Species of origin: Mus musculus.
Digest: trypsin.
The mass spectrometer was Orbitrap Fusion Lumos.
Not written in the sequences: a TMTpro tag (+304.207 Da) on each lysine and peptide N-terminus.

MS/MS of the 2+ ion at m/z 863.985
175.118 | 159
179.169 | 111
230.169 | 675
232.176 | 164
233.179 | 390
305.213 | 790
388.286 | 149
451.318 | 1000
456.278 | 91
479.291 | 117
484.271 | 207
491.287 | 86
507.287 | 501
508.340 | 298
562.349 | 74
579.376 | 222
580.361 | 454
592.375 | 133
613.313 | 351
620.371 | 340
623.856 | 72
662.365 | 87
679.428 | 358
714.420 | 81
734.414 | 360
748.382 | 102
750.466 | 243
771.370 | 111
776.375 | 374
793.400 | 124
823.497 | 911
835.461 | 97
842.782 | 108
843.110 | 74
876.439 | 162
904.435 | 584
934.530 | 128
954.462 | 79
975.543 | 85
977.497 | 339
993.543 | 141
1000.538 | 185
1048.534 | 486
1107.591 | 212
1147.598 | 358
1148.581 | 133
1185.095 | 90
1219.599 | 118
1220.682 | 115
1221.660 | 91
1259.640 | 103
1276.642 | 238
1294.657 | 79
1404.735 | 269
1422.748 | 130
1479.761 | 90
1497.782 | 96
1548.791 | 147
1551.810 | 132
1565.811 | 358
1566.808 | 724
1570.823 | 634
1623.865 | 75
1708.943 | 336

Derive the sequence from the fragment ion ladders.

The precursor sits at m/z 863.985 with charge 2+, so the neutral mass is 1725.955 Da.

Stepping through the y ions from the C-terminus, beginning from water plus a proton (19.018):
y1 451.318: +432.300 = K(+304.21)
y2 580.361: +129.043 = E
y3 679.428: +99.067 = V
y4 750.466: +71.038 = A
y6 993.543: +243.077 = a gap (could be D + Q, or E + N, in either order)
y7 1107.591: +114.048 = N
y8 1220.682: +113.091 = L/I
Remaining mass between the last y ion and MH+: 506.28 = a gap (could be A + M, or C + V, or D + S, after taking off the terminal +304.21, in either order)

With a proton (1.007) as the starting point, the b ladder from the N-terminus reads:
b? 507.287: +506.280 = a gap (could be A + M, or C + V, or D + S, after taking off the terminal +304.21, in either order)
b? 620.371: +113.084 = L/I
b? 734.414: +114.043 = N
b? 977.497: +243.083 = a gap (could be D + Q, or E + N, or G + W, in either order)
b? 1048.534: +71.037 = A
b? 1147.598: +99.064 = V
b? 1276.642: +129.044 = E
Interval from the last b ion to the full peptide (MH+ less H2O): 432.31 = K(+304.21)

Sequence with mass gaps: (506.280 Da)LN(243.083 Da)AVEK. Any L could be I.

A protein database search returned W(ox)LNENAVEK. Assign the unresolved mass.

The gap of 506.280 is (tmtpro)-W(ox), calculated 506.281.
The gap of 243.083 is EN, calculated 243.086.
The peptide's calculated mass is 1725.955 Da.

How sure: 0.90
Annotation:
y1	451.318
y2	580.361
y3	679.428
y4	750.466
y6	993.543
y7	1107.591
y8	1220.682
b1	507.287
b2	620.371
b3	734.414
b5	977.497
b6	1048.534
b7	1147.598
b8	1276.642
y2-H2O	562.349
y6-H2O	975.543
a1	479.291
a2	592.375
intact tag	305.213